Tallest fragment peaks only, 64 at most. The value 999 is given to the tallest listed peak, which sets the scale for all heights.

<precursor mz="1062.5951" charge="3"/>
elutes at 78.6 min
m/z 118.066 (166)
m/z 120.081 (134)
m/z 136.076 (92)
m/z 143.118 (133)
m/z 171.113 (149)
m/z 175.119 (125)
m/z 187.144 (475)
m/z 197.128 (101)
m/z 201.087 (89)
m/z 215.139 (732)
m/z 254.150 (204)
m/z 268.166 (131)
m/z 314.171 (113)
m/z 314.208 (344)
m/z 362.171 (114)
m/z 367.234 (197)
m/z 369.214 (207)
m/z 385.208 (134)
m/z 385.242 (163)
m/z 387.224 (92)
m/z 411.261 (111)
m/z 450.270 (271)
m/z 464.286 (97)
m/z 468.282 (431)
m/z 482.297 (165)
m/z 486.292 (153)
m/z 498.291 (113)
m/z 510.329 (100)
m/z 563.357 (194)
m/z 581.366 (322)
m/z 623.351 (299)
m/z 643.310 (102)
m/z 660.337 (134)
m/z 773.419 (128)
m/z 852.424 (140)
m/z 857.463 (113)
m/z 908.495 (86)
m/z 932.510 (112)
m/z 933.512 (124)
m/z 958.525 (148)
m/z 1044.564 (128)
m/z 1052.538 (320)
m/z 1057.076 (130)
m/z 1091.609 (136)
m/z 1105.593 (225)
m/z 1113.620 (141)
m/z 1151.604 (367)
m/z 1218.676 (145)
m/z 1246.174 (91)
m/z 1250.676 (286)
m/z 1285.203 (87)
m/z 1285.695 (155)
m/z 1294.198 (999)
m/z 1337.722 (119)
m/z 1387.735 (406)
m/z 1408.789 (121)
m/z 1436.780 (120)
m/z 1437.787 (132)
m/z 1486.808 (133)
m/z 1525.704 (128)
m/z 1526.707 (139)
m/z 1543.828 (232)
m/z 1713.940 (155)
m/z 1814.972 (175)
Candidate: TLVATLPTYLNALTGLGVHVVTVNDYLATR, probability 99%
Monoisotopic mass: 3184.7496 Da; Error: +4.4 ppm; Explained intensity: 64%; Cleavages seen: 18 of 29; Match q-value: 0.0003; Protein match: Protein translocase subunit SecA (secA, A0A857DLM9); Position in protein: 106-135; Organism: Dehalobacter restrictus; Measured neutral mass: 3184.763 Da
Ion assignments:
imm. Y	136.076
int(VA-CO)	143.118
int(VA)	171.113
y1	175.119
a2	187.144
b2-H2O	197.128
b2	215.139
b3	314.208
int(PTY)	362.171
b4-H2O	367.234
b4	385.242
b5-H2O	468.282
b5	486.292
b6-H2O	581.366
y5	623.351
int(PTYLNA)	660.337
y7	852.424
y16++	857.463
y9	1052.538
y20++	1057.076
y21++	1113.620
y10	1151.604
y11	1250.676
y24-H2O++	1285.203
y24-NH3++	1285.695
y24++	1294.198
y12	1387.735
y27++	1436.780
y13	1486.808
y14	1543.828
y16	1713.940
y17	1814.972

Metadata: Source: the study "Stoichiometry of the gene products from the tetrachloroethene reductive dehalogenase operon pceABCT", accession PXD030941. The sample analysed here came from Dehalobacter restrictus. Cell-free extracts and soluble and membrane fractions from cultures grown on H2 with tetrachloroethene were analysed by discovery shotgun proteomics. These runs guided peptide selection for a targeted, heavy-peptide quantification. Proteolysis: trypsin. The spectra come from Orbitrap Exploris 480, and fragmentation was by HCD.